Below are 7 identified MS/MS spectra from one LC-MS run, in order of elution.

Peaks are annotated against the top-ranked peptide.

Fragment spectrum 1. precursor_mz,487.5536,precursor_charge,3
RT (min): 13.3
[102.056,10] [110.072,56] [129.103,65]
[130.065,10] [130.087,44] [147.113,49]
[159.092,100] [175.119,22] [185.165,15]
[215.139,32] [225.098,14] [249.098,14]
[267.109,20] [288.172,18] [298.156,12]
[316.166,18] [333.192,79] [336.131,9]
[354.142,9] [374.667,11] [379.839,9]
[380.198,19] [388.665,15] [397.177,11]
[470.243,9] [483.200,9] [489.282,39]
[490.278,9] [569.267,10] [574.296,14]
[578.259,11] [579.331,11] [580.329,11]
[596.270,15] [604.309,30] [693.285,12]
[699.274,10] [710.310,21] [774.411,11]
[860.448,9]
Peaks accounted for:
  147.113 y1
  333.192 y2
  489.282 y4
  604.309 y5
  596.270 b5
  710.310 b6
  129.103 y1-H2O
  130.087 y1-NH3
  316.166 y2-NH3
  578.259 b5-H2O
  693.285 b6-NH3
  215.139 a2
  225.098 internal HS
  249.098 internal EH-H2O
  267.109 internal EH
  336.131 internal EHS-H2O
  354.142 internal EHS
  102.056 E immonium
  110.072 H immonium
  159.092 W immonium
Call: LEHSENM(ox)DGVWK
Match probability: 0.99
Alternatives: -

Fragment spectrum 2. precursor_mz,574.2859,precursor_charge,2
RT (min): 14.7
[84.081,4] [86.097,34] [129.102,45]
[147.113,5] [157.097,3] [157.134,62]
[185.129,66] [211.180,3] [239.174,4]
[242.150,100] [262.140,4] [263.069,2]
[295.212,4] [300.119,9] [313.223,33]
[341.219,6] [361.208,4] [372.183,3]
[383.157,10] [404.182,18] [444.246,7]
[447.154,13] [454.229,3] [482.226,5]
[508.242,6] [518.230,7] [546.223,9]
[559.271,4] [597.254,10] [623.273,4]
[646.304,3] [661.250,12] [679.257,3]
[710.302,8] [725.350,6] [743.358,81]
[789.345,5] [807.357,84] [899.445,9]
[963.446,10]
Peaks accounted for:
  147.113 y1
  262.140 y2
  361.208 y3
  508.242 y4
  623.273 y5
  710.302 y6
  807.357 y7
  404.182 y7++
  963.446 y9
  482.226 y9++
  185.129 b2
  242.150 b3
  341.219 b4
  129.102 y1-H2O
  444.246 y4-CH4SO
  559.271 y5-CH4SO
  646.304 y6-CH4SO
  743.358 y7-CH4SO
  789.345 y7-H2O
  372.183 y7-CH4SO++
  899.445 y9-CH4SO
  157.134 a2
  313.223 a4
  157.097 internal GV
  263.069 internal DM(ox)
  300.119 internal PSD
  447.154 internal PSDM(ox)
  546.223 internal PSDM(ox)V
  661.250 internal PSDM(ox)VD
  84.081 K-NH3 immonium
  86.097 L/I immonium
Call: ALGVPSDM(ox)VDK
Match probability: 0.99
Alternatives: -

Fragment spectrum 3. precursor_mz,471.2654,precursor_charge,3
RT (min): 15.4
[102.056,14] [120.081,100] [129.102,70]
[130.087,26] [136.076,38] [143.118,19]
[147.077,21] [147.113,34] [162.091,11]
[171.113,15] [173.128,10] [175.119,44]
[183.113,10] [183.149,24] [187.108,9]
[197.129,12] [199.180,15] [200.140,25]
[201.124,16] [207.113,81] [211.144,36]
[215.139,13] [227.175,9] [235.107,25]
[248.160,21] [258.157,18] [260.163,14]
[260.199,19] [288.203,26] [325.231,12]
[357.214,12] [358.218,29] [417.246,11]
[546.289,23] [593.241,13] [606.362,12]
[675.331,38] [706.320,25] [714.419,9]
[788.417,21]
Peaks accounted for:
  175.119 y1
  288.203 y2
  417.246 y3
  546.289 y4
  675.331 y5
  788.417 y6
  606.362 b6-H2O
  102.056 E immonium
Call: SKPTPLLEEEIR
Match probability: 0.99
Alternatives: -

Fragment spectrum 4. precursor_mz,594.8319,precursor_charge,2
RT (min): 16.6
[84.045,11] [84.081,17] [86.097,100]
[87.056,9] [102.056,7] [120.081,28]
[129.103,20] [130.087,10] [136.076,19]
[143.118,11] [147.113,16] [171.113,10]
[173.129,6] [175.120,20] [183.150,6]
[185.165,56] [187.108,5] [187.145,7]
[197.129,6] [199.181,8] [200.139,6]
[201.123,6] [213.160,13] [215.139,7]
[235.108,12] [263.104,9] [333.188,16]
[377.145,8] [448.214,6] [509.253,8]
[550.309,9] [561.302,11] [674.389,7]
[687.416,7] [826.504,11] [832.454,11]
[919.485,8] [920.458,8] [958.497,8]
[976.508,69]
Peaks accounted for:
  175.120 y1
  333.188 y3
  448.214 y4
  561.302 y5
  674.389 y6
  832.454 y8
  919.485 y9
  976.508 y10
  213.160 b2
  958.497 y10-H2O
  185.165 a2
  143.118 internal LG-CO
  171.113 internal LG
  187.145 internal TL-CO
  197.129 internal TL-H2O
  215.139 internal TL
  86.097 L/I immonium
Call: VLGSGTLLDSAR
Match probability: 0.99
Alternatives: -

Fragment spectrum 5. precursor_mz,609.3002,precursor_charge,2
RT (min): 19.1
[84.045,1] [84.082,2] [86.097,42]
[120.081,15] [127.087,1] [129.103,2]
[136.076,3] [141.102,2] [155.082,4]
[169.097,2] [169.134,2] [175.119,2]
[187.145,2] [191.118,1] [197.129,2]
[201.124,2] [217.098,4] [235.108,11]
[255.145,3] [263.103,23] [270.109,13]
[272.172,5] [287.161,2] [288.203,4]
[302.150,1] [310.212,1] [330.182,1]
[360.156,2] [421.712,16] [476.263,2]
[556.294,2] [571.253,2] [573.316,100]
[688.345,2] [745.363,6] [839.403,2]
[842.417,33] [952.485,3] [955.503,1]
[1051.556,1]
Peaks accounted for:
  175.119 y1
  272.172 y2
  476.263 y4
  573.316 y5
  287.161 y5++
  688.345 y6
  745.363 y7
  842.417 y8
  421.712 y8++
  955.503 y9
  263.103 b2
  255.145 y2-NH3
  556.294 y5-NH3
  235.108 a2
  127.087 internal PG-CO
  155.082 internal PG
  270.109 internal PGD
  302.150 internal PGF
  571.253 internal PGDPGF
  86.097 L/I immonium
  120.081 F immonium
Call: FDLPGDPGFPR
Match probability: 0.99
Alternatives: -

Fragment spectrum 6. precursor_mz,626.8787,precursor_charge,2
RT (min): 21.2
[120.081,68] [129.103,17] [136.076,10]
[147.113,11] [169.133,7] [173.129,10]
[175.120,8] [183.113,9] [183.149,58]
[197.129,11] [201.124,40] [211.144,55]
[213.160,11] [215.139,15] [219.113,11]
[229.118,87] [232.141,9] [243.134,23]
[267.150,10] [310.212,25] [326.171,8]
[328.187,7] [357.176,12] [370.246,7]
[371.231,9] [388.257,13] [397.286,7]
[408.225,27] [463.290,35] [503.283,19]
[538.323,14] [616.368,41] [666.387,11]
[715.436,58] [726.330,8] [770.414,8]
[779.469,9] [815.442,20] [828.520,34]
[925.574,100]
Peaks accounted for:
  147.113 y1
  388.257 y3
  503.283 y4
  616.368 y5
  715.436 y6
  828.520 y7
  925.574 y8
  463.290 y8++
  229.118 b2
  328.187 b3
  538.323 b5
  129.103 y1-H2O
  370.246 y3-H2O
  371.231 y3-NH3
  201.124 a2
  169.133 internal VP-CO
  183.149 internal PL-CO
  197.129 internal VP
  211.144 internal PL
  213.160 internal LV
  310.212 internal VPL
  357.176 internal LDQ
  666.387 internal PLVLDQ
Call: IDVPLVLDQLK
Match probability: 0.99
Alternatives: -

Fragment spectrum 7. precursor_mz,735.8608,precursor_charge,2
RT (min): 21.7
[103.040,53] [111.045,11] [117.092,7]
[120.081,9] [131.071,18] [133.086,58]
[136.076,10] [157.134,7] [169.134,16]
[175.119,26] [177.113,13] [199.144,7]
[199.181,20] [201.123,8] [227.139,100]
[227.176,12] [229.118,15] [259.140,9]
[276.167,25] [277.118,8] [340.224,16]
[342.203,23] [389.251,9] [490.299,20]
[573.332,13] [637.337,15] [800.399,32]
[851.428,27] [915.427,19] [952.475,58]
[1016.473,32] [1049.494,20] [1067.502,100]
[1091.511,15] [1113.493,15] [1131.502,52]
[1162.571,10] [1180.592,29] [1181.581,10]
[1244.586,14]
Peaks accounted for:
  175.119 y1
  276.167 y2
  389.251 y3
  490.299 y4
  637.337 y5
  800.399 y6
  915.427 y7
  1016.473 y8
  1131.502 y9
  1244.586 y10
  227.139 b2
  340.224 b3
  259.140 y2-NH3
  573.332 y5-CH4SO
  851.428 y7-CH4SO
  952.475 y8-CH4SO
  1067.502 y9-CH4SO
  1113.493 y9-H2O
  1180.592 y10-CH4SO
  199.144 a2
  199.181 internal IL-CO
  201.123 internal LD-CO
  227.176 internal IL
  229.118 internal LD
  342.203 internal ILD
  136.076 Y immonium
Call: (ac)-AILDTDYM(ox)TLTR
Match probability: 0.99
Alternatives: -

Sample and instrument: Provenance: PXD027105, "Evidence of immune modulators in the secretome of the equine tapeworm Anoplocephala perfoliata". Culture supernatant (DMEM, 39 °C, 5 h) centrifuged, filtered, concentrated, SEC-purified into EVs and EV-depleted ESP; EV surface shaved with trypsin (gel-free); EVs/ESP run on 1D SDS-PAGE, gel slices in-gel digested; nanoLC-MS/MS on Q Exactive HF. Sample details: organism: Anoplocephala perfoliata; material: excretory-secretory products (culture supernatant of adult worms); medium: supplemented DMEM; time: 5 h in vitro maintenance. Proteins were cut into peptides with trypsin. Instrument | Q Exactive HF.